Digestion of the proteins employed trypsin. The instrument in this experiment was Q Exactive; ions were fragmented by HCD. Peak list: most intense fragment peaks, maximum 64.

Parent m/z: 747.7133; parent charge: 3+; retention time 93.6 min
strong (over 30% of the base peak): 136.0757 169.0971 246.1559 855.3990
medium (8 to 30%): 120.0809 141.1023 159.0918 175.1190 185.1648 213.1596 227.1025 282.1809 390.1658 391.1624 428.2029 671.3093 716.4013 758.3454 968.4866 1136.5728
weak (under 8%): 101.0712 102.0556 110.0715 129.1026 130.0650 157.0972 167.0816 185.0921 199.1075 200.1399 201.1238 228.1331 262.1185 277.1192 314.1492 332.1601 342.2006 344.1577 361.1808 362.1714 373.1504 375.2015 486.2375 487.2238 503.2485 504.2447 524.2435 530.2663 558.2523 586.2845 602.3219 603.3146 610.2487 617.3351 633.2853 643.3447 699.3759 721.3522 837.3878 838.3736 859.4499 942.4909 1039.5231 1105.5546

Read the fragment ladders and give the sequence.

Neutral mass 2240.118 Da (precursor m/z 747.7133, 3+).

y series, read from the C-terminus, starting from water plus a proton (19.018):
y1 175.1190: +156.1012 = R
y2 246.1559: +71.0369 = A
y3 361.1808: +115.0249 = D
y4 524.2435: +163.0627 = Y
y5 671.3093: +147.0658 = F
y6 758.3454: +87.0361 = S
y7 855.3990: +97.0536 = P
y8 968.4866: +113.0876 = L/I
y9 1039.5231: +71.0365 = A
y10 1136.5728: +97.0497 = P
Subtract the last y ion from the whole peptide (MH+): 1104.55 = an open gap

b series (read from the N-terminus; start 1.007, a proton):
b2 213.1596: +212.1523 = a gap, perhaps L/I + V
b3 342.2006: +129.0410 = E
b5 603.3146: +261.1140 = a gap, perhaps F + N
b6 716.4013: +113.0867 = L/I
b8 942.4909: +226.0896 = a gap, perhaps E + P
b9 1105.5546: +163.0637 = Y

The steps fix {212.1523}E{261.1140}L{226.0896}YPALPSFYDAR, where a mass stands for residues that they leave open. Each L may be isoleucine.

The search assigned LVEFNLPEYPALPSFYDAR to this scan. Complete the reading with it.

The gap of 212.1523 is LV, calculated 212.152.
The gap of 261.1140 is FN, calculated 261.111.
The gap of 226.0896 is PE, calculated 226.095.
The peptide's calculated mass is 2240.115 Da.

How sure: 99%
Identified fragments:
855.3990,y7
246.1559,y2
136.0757,imm. Y
169.0971,int. PA
758.3454,y6
120.0809,imm. F
227.1025,int. PE
1136.5728,y10
390.1658,int. PEY
428.2029,y7++
185.1648,a2
671.3093,y5
716.4013,b6
175.1190,y1
213.1596,b2
141.1023,int. PA-CO
968.4866,y8
391.1624,int. EFN
282.1809,int. PAL
185.0921,int. PS
558.2523,int. PEYPA
603.3146,b5
942.4909,b8
1039.5231,y9
373.1504,int. EFN-H2O
504.2447,int. EFNL
524.2435,y4
332.1601,int. YPA
1105.5546,b9
610.2487,int. PSFYD
199.1075,int. PE-CO
837.3878,y7-H2O
699.3759,b6-NH3
157.0972,int. PS-CO
838.3736,y7-NH3
228.1331,int. NL
342.2006,b3
262.1185,int. FN
361.1808,y3
586.2845,b5-NH3
375.2015,int. FNL
503.2485,int. LPEY
344.1577,y3-NH3
277.1192,int. EF
167.0816,int. PS-H2O
102.0556,imm. E
200.1399,int. NL-CO